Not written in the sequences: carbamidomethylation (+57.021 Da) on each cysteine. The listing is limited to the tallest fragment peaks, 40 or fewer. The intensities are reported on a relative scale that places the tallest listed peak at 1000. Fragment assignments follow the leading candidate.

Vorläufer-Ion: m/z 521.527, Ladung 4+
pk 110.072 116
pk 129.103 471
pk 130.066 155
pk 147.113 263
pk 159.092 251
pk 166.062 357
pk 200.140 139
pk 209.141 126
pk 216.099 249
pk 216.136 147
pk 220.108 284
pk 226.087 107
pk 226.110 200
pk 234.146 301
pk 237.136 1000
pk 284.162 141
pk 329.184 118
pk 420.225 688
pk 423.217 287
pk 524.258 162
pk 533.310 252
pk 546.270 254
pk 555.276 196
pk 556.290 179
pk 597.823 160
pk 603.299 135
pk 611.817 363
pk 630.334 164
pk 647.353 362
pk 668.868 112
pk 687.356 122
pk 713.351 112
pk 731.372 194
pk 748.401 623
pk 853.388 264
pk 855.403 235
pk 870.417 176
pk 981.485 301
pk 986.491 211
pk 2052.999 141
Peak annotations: 147.11 is y1 | 234.15 is y2 | 420.23 is y3 | 533.31 is y4 | 647.35 is y5 | 748.40 is y6 | 237.14 is b2 | 423.22 is b3 | 524.26 is b4 | 853.39 is b7 | 981.49 is b8 | 555.28 is b9++ | 611.82 is b10++ | 129.10 is y1-H2O | 216.14 is y2-H2O | 731.37 is y6-NH3 | 546.27 is b9-H2O++ | 603.30 is b10-NH3++ | 209.14 is a2 | 216.10 is int. TN | 329.18 is int. ITN | 110.07 is imm H | 159.09 is imm W
Proposed peptide: VHWTAEEKQLITNIWSK [high, 90%]
Modifications: none
Bond coverage: 13 of 16
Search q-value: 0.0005
Order not fixed by the main ion series: V1-H2, A5-E7

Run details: The study covers Anolis carolinensis and Pogona vitticeps. Conditions of this sample: material: back skin. The proteins had been digested by trypsin. MS instrument: Orbitrap Exploris 480 | fragmentation: HCD.